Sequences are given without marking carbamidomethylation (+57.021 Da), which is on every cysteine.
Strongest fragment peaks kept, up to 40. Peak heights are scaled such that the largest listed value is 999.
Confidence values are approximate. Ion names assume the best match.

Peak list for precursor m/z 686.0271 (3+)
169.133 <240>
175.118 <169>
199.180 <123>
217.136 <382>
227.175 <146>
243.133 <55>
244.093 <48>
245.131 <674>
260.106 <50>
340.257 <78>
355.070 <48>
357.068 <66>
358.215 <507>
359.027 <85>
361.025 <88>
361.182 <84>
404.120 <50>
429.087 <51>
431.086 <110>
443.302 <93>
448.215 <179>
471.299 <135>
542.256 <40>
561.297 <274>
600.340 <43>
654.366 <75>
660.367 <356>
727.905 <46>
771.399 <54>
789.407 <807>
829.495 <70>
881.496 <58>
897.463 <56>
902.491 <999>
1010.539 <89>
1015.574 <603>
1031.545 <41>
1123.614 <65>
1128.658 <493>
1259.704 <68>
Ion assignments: 175.118: y1; 260.106: b2; 654.366: y5; 727.905: y12 2+; 881.496: y7; 1010.539: y8; 1123.614: y9
Top hit: VCDQVFALIENLTHQIR
Probability: 0.90
Formula: C90H146N26O27S; Calculated mass: 2055.0571 Da; Precursor mass error: +1.1 ppm; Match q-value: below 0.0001; Protein: Inositol hexakisphosphate and diphosphoinositol-pentakisphosphate kinase 1 (Ppip5k1, A2ARP1); Species: Mus musculus; Residues the ladder does not order: V1-C2, D3-V5, F6-L8, N11-L12, T13-I16
Probably co-isolated: LMLLLEVISGER [z=2] - 245.131: b2; 358.215: b3; 361.182: y3; 448.215: y4; 471.299: b4; 561.297: y5; 660.367: y6; 789.407: y7; 902.491: y8; 1015.574: y9; 1128.658: y10; 1259.704: y11

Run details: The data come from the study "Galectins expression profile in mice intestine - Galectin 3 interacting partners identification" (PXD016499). The biological material was derived from Mus musculus. Recorded for this sample: strain: C57BL/6; material: jejunum enterocytes. The proteins were cleaved with trypsin. The experiment used HCD for fragmentation.